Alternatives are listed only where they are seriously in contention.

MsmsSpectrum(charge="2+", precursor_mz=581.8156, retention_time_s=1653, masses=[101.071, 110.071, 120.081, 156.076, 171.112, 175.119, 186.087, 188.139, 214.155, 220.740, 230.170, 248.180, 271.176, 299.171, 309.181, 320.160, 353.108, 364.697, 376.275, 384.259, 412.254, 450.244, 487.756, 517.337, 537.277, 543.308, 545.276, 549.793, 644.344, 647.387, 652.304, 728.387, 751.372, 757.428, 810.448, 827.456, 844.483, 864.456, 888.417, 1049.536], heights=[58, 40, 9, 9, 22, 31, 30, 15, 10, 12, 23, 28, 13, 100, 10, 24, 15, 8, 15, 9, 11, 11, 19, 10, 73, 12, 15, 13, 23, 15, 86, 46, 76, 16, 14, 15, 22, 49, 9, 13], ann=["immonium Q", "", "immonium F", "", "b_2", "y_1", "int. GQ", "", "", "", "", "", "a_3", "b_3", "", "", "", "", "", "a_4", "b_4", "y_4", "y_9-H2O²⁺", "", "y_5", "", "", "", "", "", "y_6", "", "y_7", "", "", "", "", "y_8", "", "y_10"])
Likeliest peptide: LGQLVDSGAFR (confidence 99%)
Molecular formula: C51H83N15O16
Monoisotopic mass: 1161.6142 Da
Mass error: +2.1 ppm
Explained intensity: 59%
Bond coverage: 8 of 10
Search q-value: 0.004
Organism: Oceanidesulfovibrio marinus
Order not shown by the fragments: G8-F10

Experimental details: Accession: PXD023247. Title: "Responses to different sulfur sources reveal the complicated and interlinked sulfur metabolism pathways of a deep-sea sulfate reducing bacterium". The sample material stems from Oceanidesulfovibrio marinus. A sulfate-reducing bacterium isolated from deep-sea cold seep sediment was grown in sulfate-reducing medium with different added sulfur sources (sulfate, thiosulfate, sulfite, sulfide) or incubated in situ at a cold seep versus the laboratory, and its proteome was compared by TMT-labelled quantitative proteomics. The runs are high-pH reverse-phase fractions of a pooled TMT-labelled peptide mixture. Recorded for this sample: run type: fraction series; strain: CS1; material: cells. The protease used was trypsin. Instrument: Q Exactive Plus, HCD.